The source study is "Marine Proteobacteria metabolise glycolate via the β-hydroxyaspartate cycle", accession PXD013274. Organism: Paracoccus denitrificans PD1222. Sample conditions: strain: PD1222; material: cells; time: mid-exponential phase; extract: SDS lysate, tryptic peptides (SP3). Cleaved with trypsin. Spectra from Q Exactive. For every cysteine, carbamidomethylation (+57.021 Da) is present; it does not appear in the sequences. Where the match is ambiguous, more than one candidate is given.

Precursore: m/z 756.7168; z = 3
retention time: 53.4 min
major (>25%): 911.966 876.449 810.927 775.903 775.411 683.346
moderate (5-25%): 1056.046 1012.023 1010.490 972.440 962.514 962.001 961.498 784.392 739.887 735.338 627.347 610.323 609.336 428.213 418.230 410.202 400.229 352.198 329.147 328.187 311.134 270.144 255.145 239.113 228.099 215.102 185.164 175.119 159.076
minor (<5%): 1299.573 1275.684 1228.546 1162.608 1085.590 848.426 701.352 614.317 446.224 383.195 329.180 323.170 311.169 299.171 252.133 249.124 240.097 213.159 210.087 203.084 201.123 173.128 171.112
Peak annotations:
y1+ +R 175.119
y3+ +QP 400.229
y7+ 784.392
y9+ +PE 1010.490
y13++ 683.346
y14++ +L 739.887
y15++ +A 775.411
y16++ +A 810.927
y17++ +M 876.449
y18++ +A 911.966
y19++ +V 961.498
y20++ +T 1012.023
b2+ +AS 159.076
b5+ +STV 446.224
y2-NH3+ 255.145
b3-H2O+ 228.099
b4-H2O+ 329.147
b5-H2O+ 428.213
a5+ 418.230
internal VA 171.112
internal TV-CO 173.128
internal TV 201.123
internal AM 203.084
y19++ isotope 962.001
Peptide candidates:
#1 ASSTVAMAALGAARPEPASEQPR	very strong, 99%
Calculated monoisotopic mass: 2267.1328 Da
Mass error: -1.9 ppm
Share of listed intensity explained: 66%
Protein: DNA mismatch repair protein MutL (mutL, A1B5K3)
Location: 346-368
Organism: Paracoccus denitrificans
Neutral mass: 2267.129 Da
Order not shown by the fragments: A1-S2, G11-R14, P15-E16, P17-E20, Q21-P22